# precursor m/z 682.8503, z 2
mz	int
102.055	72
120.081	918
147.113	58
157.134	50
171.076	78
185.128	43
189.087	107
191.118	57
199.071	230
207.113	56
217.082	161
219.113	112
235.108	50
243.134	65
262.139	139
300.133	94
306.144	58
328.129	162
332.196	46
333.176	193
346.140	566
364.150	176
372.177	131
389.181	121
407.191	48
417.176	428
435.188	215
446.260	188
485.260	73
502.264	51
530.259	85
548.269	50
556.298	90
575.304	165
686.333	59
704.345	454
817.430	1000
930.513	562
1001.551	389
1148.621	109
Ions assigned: 147.113 -> y1 | 262.139 -> y2 | 333.176 -> y3 | 446.260 -> y4 | 575.304 -> y5 | 704.345 -> y6 | 817.430 -> y7 | 930.513 -> y8 | 1001.551 -> y9 | 1148.621 -> y10 | 217.082 -> b2 | 364.150 -> b3 | 435.188 -> b4 | 548.269 -> b5 | 686.333 -> y6-H2O | 199.071 -> b2-H2O | 346.140 -> b3-H2O | 417.176 -> b4-H2O | 530.259 -> b5-H2O | 102.055 -> a1 | 189.087 -> a2 | 407.191 -> a4 | 157.134 -> int(AI-CO) | 185.128 -> int(AI) | 191.118 -> int(FA-CO) | 207.113 -> int(SF-CO) | 219.113 -> int(FA) | 235.108 -> int(SF) | 243.134 -> int(IE) | 306.144 -> int(SFA) | 332.196 -> int(FAI) | 372.177 -> int(IEE) | 485.260 -> int(IIEE) | 120.081 -> imm F
Candidate: ESFAIIEELADK [99%]
Formula: C61H97N13O22
Theoretical neutral mass: 1363.6871 Da
Error: -0.8 ppm
Explained intensity: 92%
Cleavages seen: 10 of 11
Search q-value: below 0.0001
Precursor neutral mass: 1363.686 Da

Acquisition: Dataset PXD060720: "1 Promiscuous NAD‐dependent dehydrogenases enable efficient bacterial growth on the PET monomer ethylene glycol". The sample derives from Paracoccus denitrificans SD1. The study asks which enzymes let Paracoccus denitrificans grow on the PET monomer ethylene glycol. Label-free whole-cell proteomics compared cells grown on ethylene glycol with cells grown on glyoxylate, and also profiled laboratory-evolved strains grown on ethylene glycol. The sample: material: cells. The protein sample was treated with trypsin for digestion. The measurements used Orbitrap Exploris 480 as the mass spectrometer and HCD for fragmentation.